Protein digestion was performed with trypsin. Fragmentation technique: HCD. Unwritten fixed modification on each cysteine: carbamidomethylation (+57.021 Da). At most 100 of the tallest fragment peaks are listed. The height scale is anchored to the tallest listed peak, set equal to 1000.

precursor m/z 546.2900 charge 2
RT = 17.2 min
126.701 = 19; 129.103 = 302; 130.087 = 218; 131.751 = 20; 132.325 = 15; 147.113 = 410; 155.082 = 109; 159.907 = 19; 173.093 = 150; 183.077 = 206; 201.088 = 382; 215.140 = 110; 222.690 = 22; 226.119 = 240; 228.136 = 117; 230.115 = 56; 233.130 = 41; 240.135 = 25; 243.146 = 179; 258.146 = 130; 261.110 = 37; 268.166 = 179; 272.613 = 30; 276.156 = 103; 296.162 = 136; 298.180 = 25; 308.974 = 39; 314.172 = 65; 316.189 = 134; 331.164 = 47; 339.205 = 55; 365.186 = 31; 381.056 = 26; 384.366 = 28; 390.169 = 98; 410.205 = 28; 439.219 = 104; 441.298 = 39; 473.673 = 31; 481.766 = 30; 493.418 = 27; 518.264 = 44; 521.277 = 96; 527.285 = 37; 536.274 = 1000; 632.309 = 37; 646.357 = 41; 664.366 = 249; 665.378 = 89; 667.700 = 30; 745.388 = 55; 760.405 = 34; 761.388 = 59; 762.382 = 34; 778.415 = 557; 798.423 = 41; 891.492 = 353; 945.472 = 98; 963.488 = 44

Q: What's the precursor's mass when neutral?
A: The expression (m/z − 1.00728) × 2 evaluates to 1090.565 Da.

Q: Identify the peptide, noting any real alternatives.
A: {"EAINKPYEK": "strong, 90%"}

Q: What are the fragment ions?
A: y1-H2O at 129.10, y1-NH3 at 130.09, y1 at 147.11, a2 at 173.09, b2-H2O at 183.08, b2 at 201.09, internal IN at 228.14, internal NK at 243.15, y2-H2O at 258.15, y2 at 276.16, b3-H2O at 296.16, b3 at 314.17, internal PYE at 390.17, b4-H2O at 410.21, y3 at 439.22, y8++ at 481.77, y4-H2O at 518.26, y4 at 536.27, y5-H2O at 646.36, y5 at 664.37, y6-H2O at 760.41, y6-NH3 at 761.39, y6 at 778.42, b7-H2O at 798.42, y7 at 891.49, b8 at 945.47

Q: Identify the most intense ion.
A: The signal at m/z 536.274 is annotated y4: the last 4 residues (PYEK), charge 1+.

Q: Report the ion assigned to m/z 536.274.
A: What appears at m/z 536.274 is y4, namely the last 4 residues (PYEK), charge 1+.